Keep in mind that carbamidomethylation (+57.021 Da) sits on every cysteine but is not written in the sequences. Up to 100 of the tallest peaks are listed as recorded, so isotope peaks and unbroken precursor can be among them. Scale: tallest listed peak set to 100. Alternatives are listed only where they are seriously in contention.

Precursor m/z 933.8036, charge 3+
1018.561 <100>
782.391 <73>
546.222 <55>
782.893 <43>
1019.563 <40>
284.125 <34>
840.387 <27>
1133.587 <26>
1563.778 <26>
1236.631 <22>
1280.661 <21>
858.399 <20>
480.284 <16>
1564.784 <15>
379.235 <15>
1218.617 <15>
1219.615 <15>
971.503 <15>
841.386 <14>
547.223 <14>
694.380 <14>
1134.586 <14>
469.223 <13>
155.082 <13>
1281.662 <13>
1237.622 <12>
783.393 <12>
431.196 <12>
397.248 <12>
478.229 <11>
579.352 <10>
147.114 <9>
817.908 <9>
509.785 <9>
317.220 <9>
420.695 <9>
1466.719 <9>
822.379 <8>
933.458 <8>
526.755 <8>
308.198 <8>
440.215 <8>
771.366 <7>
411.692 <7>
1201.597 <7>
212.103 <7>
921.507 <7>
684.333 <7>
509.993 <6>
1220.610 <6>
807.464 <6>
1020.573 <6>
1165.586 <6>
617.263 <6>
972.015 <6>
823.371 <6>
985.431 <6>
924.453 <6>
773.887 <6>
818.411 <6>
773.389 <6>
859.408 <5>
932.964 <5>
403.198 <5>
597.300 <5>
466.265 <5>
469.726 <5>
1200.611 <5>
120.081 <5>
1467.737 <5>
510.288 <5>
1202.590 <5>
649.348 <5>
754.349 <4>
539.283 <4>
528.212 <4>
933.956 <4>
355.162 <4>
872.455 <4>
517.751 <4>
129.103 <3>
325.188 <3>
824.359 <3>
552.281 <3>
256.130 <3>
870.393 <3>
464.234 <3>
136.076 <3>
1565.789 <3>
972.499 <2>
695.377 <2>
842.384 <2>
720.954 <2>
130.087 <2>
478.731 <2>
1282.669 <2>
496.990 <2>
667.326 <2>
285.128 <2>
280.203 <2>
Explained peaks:
m/z 1018.561: y9
m/z 782.391: y14^2
m/z 546.222: int PGEFD
m/z 782.893: y14^2 M+1
m/z 1019.563: y9 M+1
m/z 284.125: int PGE
m/z 840.387: b9-H2O
m/z 1133.587: y10
m/z 1563.778: y14
m/z 1236.631: b13
m/z 1280.661: y11
m/z 858.399: b9
m/z 480.284: y4
m/z 1564.784: y14 M+1
m/z 379.235: int PPLA
m/z 1218.617: b13-H2O
m/z 1219.615: b13-H2O M+1
m/z 971.503: y18^2
m/z 841.386: b9-H2O M+1
m/z 547.223: int PGEFD M+1
m/z 694.380: y6
m/z 1134.586: y10 M+1
m/z 155.082: int PG
m/z 1281.662: y11 M+1
m/z 783.393: y14^2 M+2
m/z 431.196: int PGEF
m/z 579.352: y5
m/z 147.114: y1
m/z 817.908: y15^2
m/z 509.785: y9^2
m/z 317.220: y3
m/z 1466.719: y13
m/z 308.198: int PPL
m/z 440.215: int DPNI
m/z 771.366: b8
m/z 212.103: int PN
m/z 921.507: y8
m/z 684.333: b7
m/z 1220.610: b13-H2O M+2
m/z 807.464: y7
m/z 1020.573: y9 M+2
m/z 1165.586: b12
m/z 773.887: y14-H2O^2 M+1
m/z 818.411: y15^2 M+1
m/z 773.389: y14-H2O^2
m/z 859.408: b9 M+1
m/z 597.300: int PGNTLN
m/z 120.081: imm F
m/z 510.288: y9^2 M+1
m/z 539.283: int PNIDV
m/z 355.162: int APGE
m/z 129.103: y1-H2O
m/z 325.188: int PNI
m/z 552.281: b6-H2O
m/z 136.076: imm Y
m/z 1565.789: y14 M+2
m/z 842.384: b9-H2O M+2
m/z 130.087: y1-NH3
m/z 1282.669: y11 M+2
m/z 285.128: int PGE M+1
Candidate: SPGNTLNSSPPLAPGEFDPNIDVYGIK, probability 99%
Modifications: none
Precursor error: +4.5 ppm
Matched intensity: 80%
Source protein: Phosphatidylinositol 5-phosphate 4-kinase type-2 alpha (PIP4K2A, P48426)
Stretches of unproven order: S1-N7, P10-L12, G15-E16, G25-I26

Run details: The material is from Homo sapiens. Fragmentation: HCD.